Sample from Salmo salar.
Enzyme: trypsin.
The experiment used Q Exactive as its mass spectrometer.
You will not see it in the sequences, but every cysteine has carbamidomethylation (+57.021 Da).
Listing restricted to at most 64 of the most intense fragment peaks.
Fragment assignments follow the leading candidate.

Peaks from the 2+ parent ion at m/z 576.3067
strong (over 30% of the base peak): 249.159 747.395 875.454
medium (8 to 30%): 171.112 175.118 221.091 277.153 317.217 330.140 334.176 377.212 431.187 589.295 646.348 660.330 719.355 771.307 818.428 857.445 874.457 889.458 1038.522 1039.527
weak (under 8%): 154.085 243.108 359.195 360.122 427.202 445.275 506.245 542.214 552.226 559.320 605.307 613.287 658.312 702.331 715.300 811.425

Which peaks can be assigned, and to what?
875.454 = y9 | 249.159 = a2 | 747.395 = y7 | 818.428 = y8 | 334.176 = b3 | 277.153 = b2 | 646.348 = y6 | 171.112 = internal VA | 1039.527 = y10 iso1 | 1038.522 = y10 | 317.217 = y3 | 221.091 = internal YG | 431.187 = internal TSNQ | 857.445 = y9-H2O | 330.140 = internal SNQ | 445.275 = y4 | 243.108 = internal NQ | 559.320 = y5

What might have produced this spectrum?
LYGATSNQVAK (99%)

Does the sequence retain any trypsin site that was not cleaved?
None.

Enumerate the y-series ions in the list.
y3, y4, y5, y6, y7, y8, y9 and y10.

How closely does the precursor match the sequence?
theoretical_mz=576.3064; error=+0.5 ppm.